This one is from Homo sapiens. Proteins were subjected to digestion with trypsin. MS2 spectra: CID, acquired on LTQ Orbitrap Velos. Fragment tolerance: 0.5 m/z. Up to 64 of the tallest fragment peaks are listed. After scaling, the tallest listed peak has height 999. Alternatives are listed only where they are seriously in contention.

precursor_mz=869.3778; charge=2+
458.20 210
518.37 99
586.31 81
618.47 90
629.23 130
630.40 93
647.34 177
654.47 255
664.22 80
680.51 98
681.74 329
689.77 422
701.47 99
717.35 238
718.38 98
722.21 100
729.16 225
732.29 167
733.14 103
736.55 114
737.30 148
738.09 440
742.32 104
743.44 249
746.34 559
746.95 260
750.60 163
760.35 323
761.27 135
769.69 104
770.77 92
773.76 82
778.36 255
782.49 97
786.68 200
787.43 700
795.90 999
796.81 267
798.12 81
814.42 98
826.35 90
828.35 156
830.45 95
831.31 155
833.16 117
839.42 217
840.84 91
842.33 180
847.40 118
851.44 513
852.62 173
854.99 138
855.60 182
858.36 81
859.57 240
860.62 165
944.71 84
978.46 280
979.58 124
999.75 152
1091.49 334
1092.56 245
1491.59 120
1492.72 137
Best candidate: TSQNSELNNM(ox)QDLVE
Match confidence: highly likely, 90%
Alternative assignments: none
Modified residues: oxidation on M10; Formula: C68H112N20O31S; Precursor error: -6.5 ppm; From protein: Keratin, type II cytoskeletal 2 epidermal (KRT2, P35908); Precursor neutral mass: 1736.741 Da; Residues whose order the peaks leave open: T1-S5, N8-L13, V14-E15
Fragment annotation: y8 = 978.46 | y9 +L = 1091.49 | b5 = 518.37 | b6 +E = 647.34 | b7 +L = 760.35 | b13 = 1491.59 | y5-NH3 = 586.31 | y7-NH3 = 847.40 | b6-H2O = 629.23 | b7-H2O = 742.32 | b7-NH3 = 743.44 | y6-H2O or a7 = 732.29 | b7 isotope = 761.27 | y8 isotope = 979.58 | y9 isotope = 1092.56 | b13 isotope = 1492.72